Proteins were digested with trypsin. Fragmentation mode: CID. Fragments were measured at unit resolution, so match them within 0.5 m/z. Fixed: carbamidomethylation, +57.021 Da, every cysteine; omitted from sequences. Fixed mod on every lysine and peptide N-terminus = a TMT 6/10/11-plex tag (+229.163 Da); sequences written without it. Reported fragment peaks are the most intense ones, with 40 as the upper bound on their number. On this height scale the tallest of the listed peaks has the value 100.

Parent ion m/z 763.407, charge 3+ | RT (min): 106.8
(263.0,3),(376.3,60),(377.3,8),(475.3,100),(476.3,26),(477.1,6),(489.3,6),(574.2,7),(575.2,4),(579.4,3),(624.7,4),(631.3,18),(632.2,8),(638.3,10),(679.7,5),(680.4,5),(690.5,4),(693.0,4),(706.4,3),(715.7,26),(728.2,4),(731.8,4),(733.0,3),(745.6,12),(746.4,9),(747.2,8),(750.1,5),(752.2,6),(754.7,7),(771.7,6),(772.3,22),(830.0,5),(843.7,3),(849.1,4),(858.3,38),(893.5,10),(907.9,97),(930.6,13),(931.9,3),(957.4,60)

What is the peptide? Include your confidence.
YWLTCFEEALDGVVK
Confidence: 99%
Runners-up: n/a

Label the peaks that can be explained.
475.3 (y2), 907.9 (b13++), 957.4 (b14++), 376.3 (y1), 858.3 (b12++), 476.3 (y2 isotope), 715.7 (b9++), 772.3 (b10++), 631.3 (y4), 930.6 (y7), 746.4 (y5), 632.2 (y4 isotope), 377.3 (y1 isotope), 574.2 (y3), 679.7 (b8++), 706.4 (b9-H2O++), 579.4 (b2)

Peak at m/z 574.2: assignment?
That peak, m/z 574.2, is y3: the last 3 residues (VVK), charge 1+.